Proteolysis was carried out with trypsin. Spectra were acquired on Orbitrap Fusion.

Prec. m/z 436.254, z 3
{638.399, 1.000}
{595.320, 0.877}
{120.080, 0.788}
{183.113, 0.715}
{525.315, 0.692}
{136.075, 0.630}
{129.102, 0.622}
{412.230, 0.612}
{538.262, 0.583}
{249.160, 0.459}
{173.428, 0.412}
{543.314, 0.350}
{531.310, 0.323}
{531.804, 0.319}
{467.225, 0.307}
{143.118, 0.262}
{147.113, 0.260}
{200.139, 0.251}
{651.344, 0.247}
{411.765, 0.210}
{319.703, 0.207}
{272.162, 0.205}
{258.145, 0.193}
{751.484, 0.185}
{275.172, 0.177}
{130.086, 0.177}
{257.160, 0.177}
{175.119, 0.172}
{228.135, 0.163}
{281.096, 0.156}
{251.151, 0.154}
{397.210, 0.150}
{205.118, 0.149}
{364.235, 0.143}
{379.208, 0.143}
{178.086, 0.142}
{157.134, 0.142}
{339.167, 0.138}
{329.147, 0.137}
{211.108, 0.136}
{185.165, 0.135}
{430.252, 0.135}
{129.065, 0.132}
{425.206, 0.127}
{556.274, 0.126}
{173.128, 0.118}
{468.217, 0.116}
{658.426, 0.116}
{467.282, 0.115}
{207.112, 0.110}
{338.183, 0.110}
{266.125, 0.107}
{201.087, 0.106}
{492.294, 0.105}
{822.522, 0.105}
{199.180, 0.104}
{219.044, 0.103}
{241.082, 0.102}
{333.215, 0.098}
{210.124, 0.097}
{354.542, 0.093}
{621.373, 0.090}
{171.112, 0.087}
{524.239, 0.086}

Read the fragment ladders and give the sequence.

The precursor's neutral mass is 1305.740 Da, given m/z 436.254 and charge 3+.

Here is the y series, read from the C-terminus and starting from water plus a proton (19.018):
y1 147.113: +128.095 = K
y2 275.172: +128.059 = Q
y3 412.230: +137.058 = H
y4 525.315: +113.085 = L/I
y5 638.399: +113.084 = L/I
y6 751.484: +113.085 = L/I
y7 822.522: +71.038 = A
The whole peptide (MH+) lies 484.23 above the last y ion, matching an unread stretch

b series, N-terminal residue first, counted from a proton (1.007):
b2 228.135: +227.128 = a gap that may be A + R, or L/I + N, or Q + V (this step gives no order)
b 556.274: +328.139 = an unread stretch

Given the precursor mass, the b ion at 228.135 and the y ion at 822.522 break bonds that are 257.10 apart: a gap that may be A + W, or E + Q (this step gives no order)

The steps fix (227.128 Da)(257.10 Da)ALLLHQK, where a mass stands for residues that they leave open. Any L could be I.

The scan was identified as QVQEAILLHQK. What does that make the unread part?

227.128: QV, 227.127 by calculation
257.10: QE, 257.101 by calculation
The peptide's calculated mass is 1305.740 Da.

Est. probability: 0.99
Fragment matches: 129.10: y1-18 | 130.09: y1-17 | 147.11: y1 | 200.14: a2 | 201.09: int. EA | 210.12: b2-18 | 211.11: b2-17 | 228.14: b2 | 251.15: int. LH | 257.16: y2-18 | 258.15: y2-17 | 266.13: int. HQ | 275.17: y2 | 319.70: y5(2+) | 329.15: int. QEA | 338.18: b3-18 | 339.17: b3-17 | 364.24: int. LLH | 379.21: int. LHQ | 411.77: y7(2+) | 412.23: y3 | 430.25: p-18(3+) | 467.23: b4-18 | 467.28: y8-18(2+) | 492.29: int. LLHQ | 525.32: y4 | 531.31: y9-18(2+) | 531.80: y9-17(2+) | 538.26: b5-18 | 556.27: b5 | 621.37: y5-17 | 638.40: y5 | 651.34: b6-18 | 751.48: y6 | 822.52: y7